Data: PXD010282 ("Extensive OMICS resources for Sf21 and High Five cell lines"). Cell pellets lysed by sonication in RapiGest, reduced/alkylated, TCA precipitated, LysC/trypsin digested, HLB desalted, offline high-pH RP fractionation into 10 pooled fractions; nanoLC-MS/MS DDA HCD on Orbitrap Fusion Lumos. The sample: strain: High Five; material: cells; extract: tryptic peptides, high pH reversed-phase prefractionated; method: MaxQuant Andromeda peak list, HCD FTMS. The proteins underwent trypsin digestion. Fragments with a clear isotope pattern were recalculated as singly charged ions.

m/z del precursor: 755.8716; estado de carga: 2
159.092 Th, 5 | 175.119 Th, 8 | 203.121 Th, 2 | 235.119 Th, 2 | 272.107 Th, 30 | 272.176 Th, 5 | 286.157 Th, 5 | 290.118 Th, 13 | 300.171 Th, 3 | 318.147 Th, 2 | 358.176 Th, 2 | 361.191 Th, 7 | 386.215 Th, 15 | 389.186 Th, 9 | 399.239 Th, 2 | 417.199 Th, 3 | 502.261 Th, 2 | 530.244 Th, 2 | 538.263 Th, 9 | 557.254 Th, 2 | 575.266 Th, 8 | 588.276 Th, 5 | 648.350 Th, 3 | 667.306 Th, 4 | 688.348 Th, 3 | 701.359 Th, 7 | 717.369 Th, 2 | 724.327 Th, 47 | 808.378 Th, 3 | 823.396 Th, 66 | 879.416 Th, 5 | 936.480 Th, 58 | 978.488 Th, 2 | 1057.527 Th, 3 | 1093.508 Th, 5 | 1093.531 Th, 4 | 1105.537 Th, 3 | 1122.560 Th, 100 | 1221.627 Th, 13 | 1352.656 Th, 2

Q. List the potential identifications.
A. ASMVWIVGEYAER (confident)

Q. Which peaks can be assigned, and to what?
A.
159.09,imm(W)
175.12,y1
272.11,b3-H2O
272.18,internal WI-CO
286.16,internal VW
290.12,b3
300.17,internal WI
318.15,internal SMV
358.18,y3-NH3
361.19,a4
389.19,b4
399.24,internal VWI
417.20,internal MVW
538.26,y4
557.25,b5-H2O
575.27,b5
667.31,y5
688.35,b6
724.33,y6
823.40,y7
936.48,y8
1105.54,y9-NH3
1122.56,y9
1221.63,y10